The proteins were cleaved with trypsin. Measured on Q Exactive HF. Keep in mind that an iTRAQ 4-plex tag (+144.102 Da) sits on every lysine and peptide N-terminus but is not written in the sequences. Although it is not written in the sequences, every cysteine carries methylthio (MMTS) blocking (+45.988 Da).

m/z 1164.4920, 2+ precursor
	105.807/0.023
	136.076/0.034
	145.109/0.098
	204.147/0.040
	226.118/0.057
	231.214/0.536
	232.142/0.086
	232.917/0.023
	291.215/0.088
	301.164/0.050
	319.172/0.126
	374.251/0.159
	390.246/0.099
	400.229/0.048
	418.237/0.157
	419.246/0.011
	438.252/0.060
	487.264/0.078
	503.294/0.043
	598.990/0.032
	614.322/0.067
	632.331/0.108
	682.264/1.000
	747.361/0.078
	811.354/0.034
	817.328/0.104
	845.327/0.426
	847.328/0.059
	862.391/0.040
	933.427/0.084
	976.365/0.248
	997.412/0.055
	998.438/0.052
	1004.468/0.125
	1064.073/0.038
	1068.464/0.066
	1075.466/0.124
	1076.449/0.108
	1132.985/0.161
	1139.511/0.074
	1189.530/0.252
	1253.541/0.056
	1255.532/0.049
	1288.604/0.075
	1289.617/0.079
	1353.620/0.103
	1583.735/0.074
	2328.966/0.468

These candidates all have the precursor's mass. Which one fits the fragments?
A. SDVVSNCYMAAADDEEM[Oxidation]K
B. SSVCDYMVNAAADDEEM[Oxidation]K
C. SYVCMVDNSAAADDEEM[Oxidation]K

B, which is SSVCDYMVNAAADDEEM[Oxidation]K. Totals of matched b and y ions: 8 for A, 13 for B and 7 for C.

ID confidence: secure, 99%
Annotation:
y1 +K: 291.215
y2 +M[Oxidation]: 438.252
y5 +DEE: 811.354
y7 +AD: 997.412
y8 +A: 1068.464
y9 +A: 1139.511
y10 +N: 1253.541
b1 +S: 232.142
b2 +S: 319.172
b3 +V: 418.237
b5 +CD: 682.264
b6 +Y: 845.327
b7 +M: 976.365
y2-CH4SO: 374.251
y3-CH4SO: 503.294
y4-CH4SO: 632.331
y5-CH4SO: 747.361
y6-CH4SO: 862.391
y7-CH4SO: 933.427
y8-CH4SO: 1004.468
y11-CH4SO: 1288.604
b2-H2O: 301.164
b3-H2O: 400.229
a1: 204.147
a3: 390.246
a6: 817.328
Y immonium: 136.076
tag ion: 145.109
y11-CH4SO isotope: 1289.617